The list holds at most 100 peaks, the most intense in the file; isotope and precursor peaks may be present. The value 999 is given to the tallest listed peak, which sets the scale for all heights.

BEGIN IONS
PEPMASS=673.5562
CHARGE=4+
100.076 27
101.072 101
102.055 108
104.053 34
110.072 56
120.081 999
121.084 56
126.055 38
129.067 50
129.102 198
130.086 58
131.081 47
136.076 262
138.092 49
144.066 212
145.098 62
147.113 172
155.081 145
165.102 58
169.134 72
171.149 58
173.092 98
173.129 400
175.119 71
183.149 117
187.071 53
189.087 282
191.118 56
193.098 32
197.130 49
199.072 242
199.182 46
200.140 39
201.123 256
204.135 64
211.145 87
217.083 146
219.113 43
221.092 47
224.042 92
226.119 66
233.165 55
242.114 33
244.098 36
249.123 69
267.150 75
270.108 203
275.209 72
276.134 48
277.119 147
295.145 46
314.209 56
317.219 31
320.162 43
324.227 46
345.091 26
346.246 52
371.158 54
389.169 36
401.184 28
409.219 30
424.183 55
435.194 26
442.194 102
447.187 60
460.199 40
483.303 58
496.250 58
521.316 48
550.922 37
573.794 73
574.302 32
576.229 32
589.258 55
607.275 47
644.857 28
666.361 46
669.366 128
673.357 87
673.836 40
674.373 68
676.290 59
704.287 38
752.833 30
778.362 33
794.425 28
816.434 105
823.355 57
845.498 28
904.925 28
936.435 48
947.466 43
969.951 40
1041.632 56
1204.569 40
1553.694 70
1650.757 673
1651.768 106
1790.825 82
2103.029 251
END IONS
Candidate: DTATAFFEGTPGYEEQMFGEHAKK - confident, 99%
Modifications: none
Molecular formula: C120H171N29O40S
Theoretical neutral mass: 2690.1959 Da
Share of listed intensity explained: 64%
Bond coverage: 15 of 23
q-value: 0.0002
From protein: tRNA hydroxylation protein P1 (trhP1, O32034)
Organism: Bacillus subtilis
Interpreted peaks: 101.072: imm. Q, 102.055: imm. E, 104.053: imm. M, 110.072: imm. H, 120.081: imm. F, 121.084: imm. F 13C, 129.102: y1-H2O+, 130.086: y1-NH3+, 136.076: imm. Y, 145.098: int. TA-CO, 147.113: y1+, 155.081: int. PG, 173.092: int. TA, 187.071: int. EG, 189.087: a2+, 191.118: int. AF-CO, 193.098: int. GY-CO, 199.072: b2-H2O+, 200.140: int. AK, 217.083: b2+, 219.113: int. AF, 221.092: int. GY, 249.123: int. FE-CO, 267.150: int. FF-CO, 270.108: b3-H2O+, 275.209: y2+, 277.119: int. FE, 295.145: int. FF, 320.162: int. TAF, 346.246: y3+, 371.158: b4-H2O+, 389.169: b4+, 424.183: int. FFE, 442.194: b5-H2O+, 447.187: int. PGYE, 460.199: b5+, 483.303: y4+, 550.922: y14+++, 576.229: int. PGYEE, 589.258: b6-H2O+, 607.275: b6+, 669.366: y6+, 704.287: int. PGYEEQ, 816.434: y7+, 904.925: y16++, 947.466: y8+, 1204.569: y10+, 1553.694: y13+, 1650.757: y14+, 1651.768: y14+ 13C, 1790.825: y16-H2O+

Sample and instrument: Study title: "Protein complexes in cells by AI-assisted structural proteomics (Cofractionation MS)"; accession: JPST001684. The sample was prepared from Bacillus subtilis subsp. subtilis str. 168. Sample details: strain: 168. Proteins were proteolysed with trypsin. MS used: Q Exactive.